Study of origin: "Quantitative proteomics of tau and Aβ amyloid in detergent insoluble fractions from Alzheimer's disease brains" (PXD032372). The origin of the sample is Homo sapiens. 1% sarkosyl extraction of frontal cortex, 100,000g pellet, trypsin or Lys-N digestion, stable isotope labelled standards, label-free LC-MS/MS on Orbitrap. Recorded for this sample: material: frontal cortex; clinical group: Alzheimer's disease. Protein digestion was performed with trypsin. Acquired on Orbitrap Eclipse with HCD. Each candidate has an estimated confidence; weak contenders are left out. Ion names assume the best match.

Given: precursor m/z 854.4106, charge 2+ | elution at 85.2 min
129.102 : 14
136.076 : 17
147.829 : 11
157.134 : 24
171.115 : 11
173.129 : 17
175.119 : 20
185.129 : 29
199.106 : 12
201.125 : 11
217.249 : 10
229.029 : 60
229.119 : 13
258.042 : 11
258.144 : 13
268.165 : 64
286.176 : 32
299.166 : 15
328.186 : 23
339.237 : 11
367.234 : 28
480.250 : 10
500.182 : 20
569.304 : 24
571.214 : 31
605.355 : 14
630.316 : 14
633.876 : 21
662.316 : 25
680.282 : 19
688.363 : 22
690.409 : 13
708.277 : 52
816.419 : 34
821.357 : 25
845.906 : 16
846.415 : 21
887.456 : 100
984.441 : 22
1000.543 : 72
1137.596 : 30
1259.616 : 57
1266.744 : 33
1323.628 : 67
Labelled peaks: 175.119 is y1, 500.182 is b4, 569.304 is y10(2+), 571.214 is b5, 680.282 is a6, 688.363 is y6, 708.277 is b6, 816.419 is y7, 821.357 is b7, 845.906 is prec-NH3(2+), 846.415 is prec-NH3(2+)+i, 887.456 is y8, 1000.543 is y9, 1137.596 is y10
Candidate peptides:
  C[Carbamidomethyl]LEN[Ammonia-loss]AHLAQALEAER | likely, 70%
Measured neutral mass: 1706.807 Da